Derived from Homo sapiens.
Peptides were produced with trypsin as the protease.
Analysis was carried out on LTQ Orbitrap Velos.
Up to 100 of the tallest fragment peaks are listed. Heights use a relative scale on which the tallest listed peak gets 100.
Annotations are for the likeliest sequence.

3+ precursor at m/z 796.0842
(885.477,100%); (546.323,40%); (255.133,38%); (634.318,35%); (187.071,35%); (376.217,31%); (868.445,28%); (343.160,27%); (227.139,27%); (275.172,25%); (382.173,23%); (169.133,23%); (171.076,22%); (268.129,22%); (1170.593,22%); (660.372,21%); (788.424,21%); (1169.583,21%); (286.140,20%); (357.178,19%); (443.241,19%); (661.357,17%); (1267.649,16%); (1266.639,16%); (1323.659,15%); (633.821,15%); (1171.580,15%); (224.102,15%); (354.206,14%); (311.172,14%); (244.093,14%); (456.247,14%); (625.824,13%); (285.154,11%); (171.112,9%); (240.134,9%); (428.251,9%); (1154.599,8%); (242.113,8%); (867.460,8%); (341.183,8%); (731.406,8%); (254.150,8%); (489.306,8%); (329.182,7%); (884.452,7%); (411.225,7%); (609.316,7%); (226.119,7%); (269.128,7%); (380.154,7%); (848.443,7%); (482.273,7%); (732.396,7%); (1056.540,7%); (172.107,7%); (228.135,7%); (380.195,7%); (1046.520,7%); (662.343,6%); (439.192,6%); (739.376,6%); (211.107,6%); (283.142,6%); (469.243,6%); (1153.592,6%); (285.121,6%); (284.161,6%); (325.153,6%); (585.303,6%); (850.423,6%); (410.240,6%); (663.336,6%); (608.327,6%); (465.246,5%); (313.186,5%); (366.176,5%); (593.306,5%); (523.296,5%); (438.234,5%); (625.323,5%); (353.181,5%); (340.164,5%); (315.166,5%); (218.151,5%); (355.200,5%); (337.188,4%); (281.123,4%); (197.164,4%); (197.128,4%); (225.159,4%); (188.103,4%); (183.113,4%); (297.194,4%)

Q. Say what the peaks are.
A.
- 218.151: y2 +AK
- 275.172: y3 +G
- 376.217: y4 +T
- 489.306: y5 +L
- 546.323: y6 +G
- 660.372: y7 +N
- 731.406: y8 +A
- 788.424: y9 +G
- 885.477: y10 +P
- 443.241: y10(2+)
- 1056.540: y12 +GN
- 1169.583: y13 +P(+15.99)
- 585.303: y13(2+)
- 1266.639: y14 +P
- 633.821: y14(2+)
- 1323.659: y15 +G
- 662.343: y15(2+)
- 187.071: b2 +GE
- 286.140: b3 +V
- 343.160: b4 +G
- 456.247: b5 +L
- 867.460: b10
- 868.445: y10-17
- 625.323: y14-17(2+)
- 268.129: b3-18
- 325.153: b4-18
- 438.234: b5-18
- 315.166: a4
- 428.251: a5
- 169.133: int PV-28
- 171.076: int P(+15.99)G
- 171.112: int GL
- 183.113: int PP(+15.99)-28
- 197.128: int PV
- 211.107: int PP(+15.99)
- 224.102: int SGP-18
- 226.119: int PGA
- 242.113: int SGP
- 254.150: int GPV
- 285.121: int P(+15.99)GN
- 285.154: int NGL
- 311.172: int GPVG
- 329.182: int GLTG
- 340.164: int NPGA
- 341.183: int SGPV
- 355.200: int PGLS
- 382.173: int PP(+15.99)GN
- 439.192: int P(+15.99)GNPG
- 1170.593: y13 M+1
- 1267.649: y14 M+1

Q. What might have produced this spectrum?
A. GEVGLPGLSGPVGPP(+15.99)GNPGANGLTGAK
Confidence: 85%

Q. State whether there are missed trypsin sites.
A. The peptide contains none.